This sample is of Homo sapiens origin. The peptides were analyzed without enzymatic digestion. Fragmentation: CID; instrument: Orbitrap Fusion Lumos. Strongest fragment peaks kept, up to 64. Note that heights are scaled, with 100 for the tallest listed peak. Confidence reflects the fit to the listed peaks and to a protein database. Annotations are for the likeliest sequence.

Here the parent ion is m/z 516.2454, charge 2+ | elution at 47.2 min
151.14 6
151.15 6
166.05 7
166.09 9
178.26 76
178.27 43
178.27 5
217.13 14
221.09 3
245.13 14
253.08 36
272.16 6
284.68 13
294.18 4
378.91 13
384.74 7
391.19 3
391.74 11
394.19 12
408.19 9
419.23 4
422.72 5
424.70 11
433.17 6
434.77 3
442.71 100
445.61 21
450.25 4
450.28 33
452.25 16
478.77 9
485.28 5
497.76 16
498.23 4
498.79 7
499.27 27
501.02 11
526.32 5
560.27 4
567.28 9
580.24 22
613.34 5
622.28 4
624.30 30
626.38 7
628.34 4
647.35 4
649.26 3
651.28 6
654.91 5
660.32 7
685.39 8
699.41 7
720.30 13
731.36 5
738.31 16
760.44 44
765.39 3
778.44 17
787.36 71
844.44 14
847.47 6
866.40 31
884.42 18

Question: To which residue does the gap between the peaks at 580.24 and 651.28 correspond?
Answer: A residue mass of 71.04, that of alanine (A), matches the observed gap of 71.04.

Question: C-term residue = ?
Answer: Phenylalanine, F.

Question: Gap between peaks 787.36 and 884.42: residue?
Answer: Difference 97.06, in line with proline (P) (residue mass 97.05).

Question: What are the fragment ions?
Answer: 166.09 (y1 +F), 294.18 (y2 +K), 452.25 (y4 +AS), 567.28 (y5 +D), 624.30 (y6 +G), 787.36 (y7 +Y), 394.19 (y7^2), 884.42 (y8 +P), 442.71 (y8^2), 245.13 (b2 +FP), 408.19 (b3 +Y), 580.24 (b5 +GD), 651.28 (b6 +A), 738.31 (b7 +S), 866.40 (b8 +K), 720.30 (b7-H2O), 424.70 (b8-H2O^2), 217.13 (a2), 221.09 (internal-YG), 433.17 (internal-PYGD)

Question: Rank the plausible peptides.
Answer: FPYGDASKF
Chance of being right: 99%